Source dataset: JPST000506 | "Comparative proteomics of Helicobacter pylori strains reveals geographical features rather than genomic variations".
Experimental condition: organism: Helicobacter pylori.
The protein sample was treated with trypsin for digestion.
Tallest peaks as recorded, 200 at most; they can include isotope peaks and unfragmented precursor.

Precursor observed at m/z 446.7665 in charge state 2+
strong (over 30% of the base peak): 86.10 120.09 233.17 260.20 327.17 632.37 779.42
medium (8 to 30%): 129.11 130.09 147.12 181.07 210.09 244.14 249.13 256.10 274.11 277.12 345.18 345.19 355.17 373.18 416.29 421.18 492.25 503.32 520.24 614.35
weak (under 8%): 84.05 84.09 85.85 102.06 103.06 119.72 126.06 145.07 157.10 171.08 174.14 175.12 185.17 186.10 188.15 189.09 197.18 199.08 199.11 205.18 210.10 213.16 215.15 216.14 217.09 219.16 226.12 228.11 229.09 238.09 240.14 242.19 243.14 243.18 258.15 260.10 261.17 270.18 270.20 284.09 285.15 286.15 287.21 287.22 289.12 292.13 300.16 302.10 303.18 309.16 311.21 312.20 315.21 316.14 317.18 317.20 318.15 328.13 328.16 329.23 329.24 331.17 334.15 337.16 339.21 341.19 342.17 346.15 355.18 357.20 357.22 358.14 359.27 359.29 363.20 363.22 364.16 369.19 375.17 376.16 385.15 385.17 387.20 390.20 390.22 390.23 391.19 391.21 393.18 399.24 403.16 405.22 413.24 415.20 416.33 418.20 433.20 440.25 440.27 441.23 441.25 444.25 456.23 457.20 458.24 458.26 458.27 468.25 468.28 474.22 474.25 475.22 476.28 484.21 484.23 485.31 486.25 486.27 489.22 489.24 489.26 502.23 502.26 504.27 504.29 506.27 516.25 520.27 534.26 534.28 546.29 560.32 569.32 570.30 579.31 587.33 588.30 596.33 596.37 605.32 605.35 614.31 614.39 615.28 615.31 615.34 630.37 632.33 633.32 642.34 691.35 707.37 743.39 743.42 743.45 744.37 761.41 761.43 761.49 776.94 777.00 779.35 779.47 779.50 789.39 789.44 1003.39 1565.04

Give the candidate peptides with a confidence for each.
IFESGVIK (firm, 99%)

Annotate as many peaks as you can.
359.27 -> y3; 390.20 -> b3; 390.22 -> y7^2; 416.29 -> y4; 485.31 -> y5-H2O; 503.32 -> y5; 506.27 -> a5; 516.25 -> b5-H2O; 534.26 -> b5; 614.35 -> y6-H2O; 615.31 -> b6-H2O; 615.34 -> y6-NH3; 632.37 -> y6; 633.32 -> b6; 761.41 -> y7-H2O; 779.42 -> y7

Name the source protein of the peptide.
Disulfide isomerase (BB468_05065, A0AB36S394, Helicobacter pylori), residues 248 to 255 (not unique: other genes encoding it, 32).

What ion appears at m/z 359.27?
m/z 359.27, ion y3, the last 3 residues (VIK), charge 1+.

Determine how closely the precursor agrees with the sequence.
Against the calculated m/z of 446.7606, the error is +13.3 ppm.

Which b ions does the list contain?
b3, b5 and b6.